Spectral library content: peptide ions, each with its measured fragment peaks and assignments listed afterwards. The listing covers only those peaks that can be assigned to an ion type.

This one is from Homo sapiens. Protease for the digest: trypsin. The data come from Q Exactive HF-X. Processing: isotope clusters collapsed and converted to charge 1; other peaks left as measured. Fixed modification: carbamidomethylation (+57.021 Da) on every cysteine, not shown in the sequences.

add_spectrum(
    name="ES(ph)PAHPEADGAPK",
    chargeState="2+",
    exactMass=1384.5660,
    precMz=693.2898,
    data={226.155: (1216, "y(2)-H2O"), 244.166: (5523, "y(2)"), 306.156: (420, "internal PAH"), 372.224: (2331, "y(4)"), 504.220: (2551, "b(5)-H3PO4"), 541.227: (1060, "internal PEADGA"), 558.287: (608, "y(6)"), 584.186: (1128, "b(5)-H2O"), 784.385: (9999, "y(8)"), 903.431: (425, "y(9)-H2O"), 916.387: (728, "b(9)-H3PO4"), 921.443: (2862, "y(9)"), 973.403: (366, "b(10)-H3PO4"), 992.479: (692, "y(10)"), 996.345: (366, "b(9)-H2O"), 1044.441: (2643, "b(11)-H3PO4"), 1089.534: (2146, "y(11)"), 1124.405: (728, "b(11)-H2O")}
)
Estimated confidence: 0.99

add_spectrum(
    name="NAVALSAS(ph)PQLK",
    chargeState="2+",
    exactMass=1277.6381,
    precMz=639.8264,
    data={226.119: (1444, "internal PQ"), 242.150: (317, "internal QL"), 257.162: (724, "a(3)"), 260.196: (444, "y(2)"), 267.146: (779, "b(3)-H2O"), 268.129: (1319, "b(3)-NH3"), 285.156: (7431, "b(3)"), 339.163: (414, "b(4)-NH3"), 339.204: (293, "internal PQL"), 356.193: (1855, "b(4)"), 469.276: (271, "b(5)"), 485.310: (5239, "y(4)"), 554.332: (1135, "y(5)-H3PO4"), 625.368: (2817, "y(6)-H3PO4"), 652.309: (389, "y(5)"), 712.400: (4646, "y(7)-H3PO4"), 723.349: (341, "y(6)"), 810.375: (2480, "y(7)"), 825.486: (4848, "y(8)-H3PO4"), 896.522: (9999, "y(9)-H3PO4"), 923.464: (1763, "y(8)"), 994.499: (2281, "y(9)"), 995.592: (2551, "y(10)-H3PO4")}
)
Estimated confidence: 0.99

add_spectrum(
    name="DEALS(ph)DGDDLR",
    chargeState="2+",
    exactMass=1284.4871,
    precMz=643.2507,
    data={217.083: (4785, "a(2)"), 245.078: (9999, "b(2)"), 288.204: (7275, "y(2)"), 316.115: (4128, "b(3)"), 380.170: (480, "y(7)-H3PO4²⁺"), 403.234: (809, "y(3)"), 575.281: (3430, "y(5)"), 690.309: (1500, "y(6)"), 759.328: (6742, "y(7)-H3PO4"), 857.310: (1919, "y(7)"), 872.414: (8412, "y(8)-H3PO4"), 943.452: (6318, "y(9)-H3PO4")}
)
Estimated confidence: 0.99